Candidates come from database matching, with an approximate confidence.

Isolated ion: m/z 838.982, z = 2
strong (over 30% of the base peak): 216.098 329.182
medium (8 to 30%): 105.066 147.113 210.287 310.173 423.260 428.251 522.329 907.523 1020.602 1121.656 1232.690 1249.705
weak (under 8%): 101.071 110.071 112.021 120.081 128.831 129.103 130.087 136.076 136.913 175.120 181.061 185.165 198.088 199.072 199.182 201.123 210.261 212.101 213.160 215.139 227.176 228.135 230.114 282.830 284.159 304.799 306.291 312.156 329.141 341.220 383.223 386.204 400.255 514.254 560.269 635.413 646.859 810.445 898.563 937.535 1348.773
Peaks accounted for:
| m/z | ion |
|---|---|
| 216.10 | b2 |
| 329.18 | b3 |
| 907.52 | y8 |
| 1249.71 | y11 |
| 1121.66 | y10 |
| 423.26 | y3 |
| 310.17 | y2 |
| 1020.60 | y9 |
| 522.33 | y4 |
| 147.11 | y1 |
| 428.25 | b4 |
| 1232.69 | y11-NH3 |
| 185.17 | int LV-CO |
| 213.16 | int LV |
| 199.07 | b2-NH3 |
| 136.08 | immonium Y |
| 1348.77 | y12 |
| 400.26 | a4 |
| 129.10 | y1-H2O |
| 101.07 | immonium Q |
| 312.16 | b3-NH3 |
| 130.09 | y1-NH3 |
| 228.14 | int VQ |
| 212.10 | int QT-H2O |
| 230.11 | int QT |
| 215.14 | int TI |
| 198.09 | b2-H2O |
| 386.20 | int TIGN |
| 341.22 | int QLV |
| 635.41 | y5 |
Candidate: SQLVQTIGNTIVLYK
Confidence in the match: 99%
Calculated mass: 1675.9509 Da
Matched intensity: 84%
Cleavages seen: 11 of 14
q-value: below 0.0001
Source protein: Probable RNA-binding protein YqeI (yqeI, P54454)
Residues: 71-85

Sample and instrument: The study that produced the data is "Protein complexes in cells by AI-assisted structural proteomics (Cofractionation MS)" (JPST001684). Sample source (organism): Bacillus subtilis subsp. subtilis str. 168. The proteins were cleaved with trypsin. Spectra were acquired on Q Exactive.